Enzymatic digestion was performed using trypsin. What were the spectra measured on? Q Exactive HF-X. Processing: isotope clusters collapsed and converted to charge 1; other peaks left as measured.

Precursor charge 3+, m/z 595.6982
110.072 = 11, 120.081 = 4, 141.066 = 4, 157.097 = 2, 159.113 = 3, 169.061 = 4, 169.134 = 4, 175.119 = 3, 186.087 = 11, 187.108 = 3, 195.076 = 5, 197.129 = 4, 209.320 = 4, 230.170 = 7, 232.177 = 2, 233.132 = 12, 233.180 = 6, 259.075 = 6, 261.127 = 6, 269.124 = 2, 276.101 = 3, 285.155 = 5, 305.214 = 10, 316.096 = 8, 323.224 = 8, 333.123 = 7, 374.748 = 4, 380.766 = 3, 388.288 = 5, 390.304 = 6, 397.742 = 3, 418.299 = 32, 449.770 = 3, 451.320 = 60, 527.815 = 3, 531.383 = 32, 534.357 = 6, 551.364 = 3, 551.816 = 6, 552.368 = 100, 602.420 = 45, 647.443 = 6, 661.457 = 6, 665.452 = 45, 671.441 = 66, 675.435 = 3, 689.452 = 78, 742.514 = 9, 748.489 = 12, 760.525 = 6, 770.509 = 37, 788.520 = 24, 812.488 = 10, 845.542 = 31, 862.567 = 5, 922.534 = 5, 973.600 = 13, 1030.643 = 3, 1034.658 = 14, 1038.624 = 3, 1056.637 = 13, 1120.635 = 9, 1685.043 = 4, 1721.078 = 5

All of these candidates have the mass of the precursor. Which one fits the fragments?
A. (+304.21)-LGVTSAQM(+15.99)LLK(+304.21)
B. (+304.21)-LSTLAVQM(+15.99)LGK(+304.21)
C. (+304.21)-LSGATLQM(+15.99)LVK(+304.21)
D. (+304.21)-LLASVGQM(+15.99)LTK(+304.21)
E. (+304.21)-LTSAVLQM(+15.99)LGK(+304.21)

(+304.21)-LLASVGQM(+15.99)LTK(+304.21), labeled D.

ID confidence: very high
Peak labels: 157.097 -> int VG; 159.113 -> int SV-CO; 186.087 -> int GQ; 187.108 -> int SV; 233.132 -> int M(+15.99)L-CO; 261.127 -> int M(+15.99)L; 276.101 -> int QM(+15.99); 285.155 -> int VGQ; 305.214 -> intact tag; 333.123 -> int GQM(+15.99); 390.304 -> a1+; 397.742 -> y4-H2O++; 418.299 -> b1+; 451.320 -> y1+; 531.383 -> b2+; 534.357 -> y2-H2O+; 552.368 -> y2+; 602.420 -> b3+; 647.443 -> y3-H2O+; 661.457 -> a4+; 665.452 -> y3+; 671.441 -> b4-H2O+; 689.452 -> b4+; 748.489 -> y4-CH4SO+; 760.525 -> a5+; 770.509 -> b5-H2O+; 788.520 -> b5+; 812.488 -> y4+; 845.542 -> b6+; 922.534 -> y5-H2O+; 973.600 -> b7+; 1056.637 -> b8-CH4SO+; 1120.635 -> b8+